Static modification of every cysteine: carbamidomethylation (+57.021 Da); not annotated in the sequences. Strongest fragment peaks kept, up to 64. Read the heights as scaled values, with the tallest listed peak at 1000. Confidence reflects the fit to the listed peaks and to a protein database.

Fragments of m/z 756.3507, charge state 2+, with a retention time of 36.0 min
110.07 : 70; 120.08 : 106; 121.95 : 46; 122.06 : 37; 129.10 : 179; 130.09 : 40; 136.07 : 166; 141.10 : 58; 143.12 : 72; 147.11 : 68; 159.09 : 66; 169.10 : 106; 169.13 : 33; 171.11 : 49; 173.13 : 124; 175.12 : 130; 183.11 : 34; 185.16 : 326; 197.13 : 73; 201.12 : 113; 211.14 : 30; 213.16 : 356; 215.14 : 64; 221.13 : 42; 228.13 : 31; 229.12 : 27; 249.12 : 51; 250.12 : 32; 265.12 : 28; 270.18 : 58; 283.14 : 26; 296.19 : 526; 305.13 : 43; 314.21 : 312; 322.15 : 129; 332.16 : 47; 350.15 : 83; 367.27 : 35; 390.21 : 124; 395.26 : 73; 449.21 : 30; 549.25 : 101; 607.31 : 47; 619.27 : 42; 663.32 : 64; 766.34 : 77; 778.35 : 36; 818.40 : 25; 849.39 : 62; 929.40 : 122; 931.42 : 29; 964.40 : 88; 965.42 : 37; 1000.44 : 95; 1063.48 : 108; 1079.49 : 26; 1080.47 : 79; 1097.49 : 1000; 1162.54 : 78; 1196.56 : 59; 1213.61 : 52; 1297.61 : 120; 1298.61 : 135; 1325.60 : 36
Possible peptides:
#1 WYVVDADGCTLGR 99%
Mass error: -0.4 ppm | Explained intensity: 17% | Bonds covered: 8 of 12 | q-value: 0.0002 | Measured neutral mass: 1510.687 Da | Order not shown by the fragments: G8-G12
Peak assignments:
ion	m/z
imm. Y	136.07
imm. W	159.09
y(1)	175.12
a(2)	322.15
y(6)++	332.16
b(2)	350.15
b(3)	449.21
b(5)	663.32
y(7)	778.35
b(7)	849.39
y(9)	964.40
y(10)	1063.48
y(11)	1162.54
y(12)	1325.60

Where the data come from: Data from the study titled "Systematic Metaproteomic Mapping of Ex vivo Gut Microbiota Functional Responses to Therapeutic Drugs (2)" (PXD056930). Recorded for this sample: organism: human gut metagenome; material: feces (ex vivo cultured gut microbiota). Proteolysis was carried out with trypsin. Instrument and fragmentation method: Orbitrap Exploris 480, HCD.